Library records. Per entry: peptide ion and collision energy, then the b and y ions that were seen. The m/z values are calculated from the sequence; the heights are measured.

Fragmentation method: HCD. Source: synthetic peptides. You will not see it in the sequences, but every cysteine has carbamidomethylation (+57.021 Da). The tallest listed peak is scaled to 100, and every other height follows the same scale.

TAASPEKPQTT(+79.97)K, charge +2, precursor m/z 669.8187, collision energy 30
    mass:147.113 | ab:13 | id:y1
    mass:173.092 | ab:78 | id:b2
    mass:244.129 | ab:62 | id:b3
    mass:328.127 | ab:3 | id:y2
    mass:331.161 | ab:61 | id:b4
    mass:429.174 | ab:3 | id:y3
    mass:504.742 | ab:41 | id:y8²⁺
    mass:548.258 | ab:39 | id:y9²⁺
    mass:557.257 | ab:8 | id:b6
    mass:583.776 | ab:45 | id:y10²⁺
    mass:619.295 | ab:10 | id:y11²⁺
    mass:654.286 | ab:41 | id:y5
    mass:685.352 | ab:6 | id:b7
    mass:782.381 | ab:15 | id:y6
    mass:1008.476 | ab:100 | id:y8
    mass:1011.511 | ab:19 | id:b10
    mass:1095.508 | ab:28 | id:y9
    mass:1166.545 | ab:19 | id:y10

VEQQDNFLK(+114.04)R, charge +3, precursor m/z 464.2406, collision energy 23
    mass:175.119 | ab:25 | id:y1
    mass:229.118 | ab:72 | id:b2
    mass:265.674 | ab:11 | id:y3²⁺
    mass:339.208 | ab:17 | id:y4²⁺
    mass:357.177 | ab:16 | id:b3
    mass:396.230 | ab:12 | id:y5²⁺
    mass:417.257 | ab:82 | id:y2
    mass:453.743 | ab:12 | id:y6²⁺
    mass:485.235 | ab:12 | id:b4
    mass:517.773 | ab:15 | id:y7²⁺
    mass:530.341 | ab:100 | id:y3
    mass:581.802 | ab:78 | id:y8²⁺
    mass:600.262 | ab:15 | id:b5
    mass:646.323 | ab:67 | id:y9²⁺
    mass:677.409 | ab:37 | id:y4
    mass:714.305 | ab:40 | id:b6
    mass:791.452 | ab:13 | id:y5
    mass:861.374 | ab:15 | id:b7
    mass:906.479 | ab:16 | id:y6
    mass:1034.538 | ab:6 | id:y7

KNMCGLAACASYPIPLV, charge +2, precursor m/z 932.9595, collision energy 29
    mass:118.086 | ab:3 | id:y1
    mass:231.170 | ab:10 | id:y2
    mass:328.223 | ab:100 | id:y3
    mass:538.360 | ab:10 | id:y5
    mass:582.752 | ab:3 | id:b11²⁺
    mass:704.322 | ab:5 | id:b6
    mass:712.810 | ab:2 | id:b13²⁺
    mass:775.359 | ab:6 | id:b7
    mass:817.878 | ab:2 | id:b15²⁺
    mass:846.396 | ab:6 | id:b8
    mass:1006.427 | ab:2 | id:b9
    mass:1077.464 | ab:3 | id:b10
    mass:1164.496 | ab:6 | id:b11
    mass:1327.559 | ab:13 | id:b12
    mass:1537.696 | ab:11 | id:b14

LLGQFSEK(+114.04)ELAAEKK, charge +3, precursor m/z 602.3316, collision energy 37
    mass:147.113 | ab:44 | id:y1
    mass:227.175 | ab:60 | id:b2
    mass:275.208 | ab:94 | id:y2
    mass:284.197 | ab:10 | id:b3
    mass:404.250 | ab:34 | id:y3
    mass:412.255 | ab:5 | id:b4
    mass:475.287 | ab:67 | id:y4
    mass:515.798 | ab:14 | id:y8²⁺
    mass:546.325 | ab:100 | id:y5
    mass:580.320 | ab:7 | id:y9²⁺
    mass:623.836 | ab:24 | id:y10²⁺
    mass:659.409 | ab:73 | id:y6
    mass:697.370 | ab:34 | id:y11²⁺
    mass:761.399 | ab:12 | id:y12²⁺
    mass:788.451 | ab:69 | id:y7
    mass:789.910 | ab:27 | id:y13²⁺
    mass:846.452 | ab:6 | id:y14²⁺
    mass:1030.589 | ab:47 | id:y8
    mass:1159.632 | ab:26 | id:y9
    mass:1246.664 | ab:56 | id:y10
    mass:1393.732 | ab:31 | id:y11

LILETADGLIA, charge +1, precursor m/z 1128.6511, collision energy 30
    mass:203.139 | ab:4 | id:y2
    mass:227.175 | ab:82 | id:b2
    mass:340.259 | ab:37 | id:b3
    mass:469.302 | ab:30 | id:b4
    mass:570.350 | ab:20 | id:b5
    mass:641.387 | ab:17 | id:b6
    mass:756.414 | ab:18 | id:b7
    mass:813.435 | ab:100 | id:b8
    mass:926.519 | ab:35 | id:b9

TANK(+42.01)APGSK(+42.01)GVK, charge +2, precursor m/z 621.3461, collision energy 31
    mass:147.113 | ab:7 | id:y1
    mass:173.092 | ab:7 | id:b2
    mass:246.181 | ab:1 | id:y2
    mass:287.135 | ab:3 | id:b3
    mass:303.203 | ab:1 | id:y3
    mass:457.241 | ab:14 | id:b4
    mass:473.308 | ab:2 | id:y4
    mass:478.282 | ab:1 | id:y9²⁺
    mass:528.278 | ab:8 | id:b5
    mass:560.340 | ab:2 | id:y5
    mass:617.362 | ab:6 | id:y6
    mass:714.414 | ab:100 | id:y7
    mass:785.452 | ab:42 | id:y8
    mass:955.557 | ab:9 | id:y9
    mass:1069.600 | ab:4 | id:y10

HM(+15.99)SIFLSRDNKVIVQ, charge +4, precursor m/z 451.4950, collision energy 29
    mass:147.076 | ab:100 | id:y1
    mass:246.145 | ab:46 | id:y2
    mass:285.102 | ab:39 | id:b2
    mass:372.134 | ab:42 | id:b3
    mass:373.189 | ab:16 | id:b6²⁺
    mass:482.250 | ab:12 | id:b12³⁺
    mass:485.218 | ab:78 | id:b4
    mass:519.945 | ab:14 | id:b13³⁺
    mass:529.801 | ab:68 | id:y9²⁺
    mass:586.343 | ab:99 | id:y10²⁺
    mass:632.286 | ab:28 | id:b5
    mass:659.878 | ab:71 | id:y11²⁺
    mass:673.338 | ab:14 | id:b11²⁺
    mass:722.872 | ab:13 | id:b12²⁺
    mass:779.414 | ab:9 | id:b13²⁺

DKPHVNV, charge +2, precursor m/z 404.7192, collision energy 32
    mass:118.086 | ab:21 | id:y1
    mass:232.129 | ab:37 | id:y2
    mass:239.624 | ab:15 | id:b4²⁺
    mass:244.129 | ab:16 | id:b2
    mass:289.158 | ab:26 | id:b5²⁺
    mass:331.198 | ab:8 | id:y3
    mass:346.180 | ab:31 | id:b6²⁺
    mass:468.257 | ab:31 | id:y4
    mass:478.241 | ab:79 | id:b4
    mass:565.309 | ab:100 | id:y5
    mass:577.309 | ab:33 | id:b5
    mass:691.352 | ab:8 | id:b6

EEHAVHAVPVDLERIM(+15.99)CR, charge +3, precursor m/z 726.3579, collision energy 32
    mass:175.119 | ab:13 | id:y1
    mass:387.680 | ab:2 | id:b7²⁺
    mass:396.151 | ab:53 | id:b3
    mass:437.214 | ab:4 | id:b8²⁺
    mass:467.188 | ab:49 | id:b4
    mass:497.252 | ab:28 | id:y7²⁺
    mass:566.257 | ab:32 | id:b5
    mass:652.826 | ab:15 | id:y10²⁺
    mass:702.360 | ab:15 | id:y11²⁺
    mass:737.879 | ab:40 | id:y12²⁺
    mass:806.408 | ab:100 | id:y13²⁺
    mass:855.943 | ab:47 | id:y14²⁺
    mass:873.421 | ab:11 | id:b8
    mass:891.461 | ab:38 | id:y15²⁺
    mass:1184.569 | ab:4 | id:b11

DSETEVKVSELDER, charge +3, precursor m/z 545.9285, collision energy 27
    mass:175.119 | ab:3 | id:y1
    mass:203.066 | ab:22 | id:b2
    mass:266.640 | ab:3 | id:y4²⁺
    mass:304.162 | ab:32 | id:y2
    mass:332.109 | ab:5 | id:b3
    mass:374.677 | ab:1 | id:y6²⁺
    mass:419.188 | ab:14 | id:y3
    mass:433.157 | ab:4 | id:b4
    mass:488.259 | ab:15 | id:y8²⁺
    mass:532.273 | ab:17 | id:y4
    mass:537.793 | ab:23 | id:y9²⁺
    mass:562.199 | ab:3 | id:b5
    mass:602.314 | ab:21 | id:y10²⁺
    mass:652.838 | ab:100 | id:y11²⁺
    mass:661.315 | ab:11 | id:y5
    mass:717.360 | ab:60 | id:y12²⁺
    mass:748.347 | ab:30 | id:y6
    mass:760.876 | ab:6 | id:y13²⁺
    mass:847.416 | ab:17 | id:y7
    mass:888.431 | ab:3 | id:b8
    mass:975.511 | ab:6 | id:y8
    mass:1104.505 | ab:1 | id:b10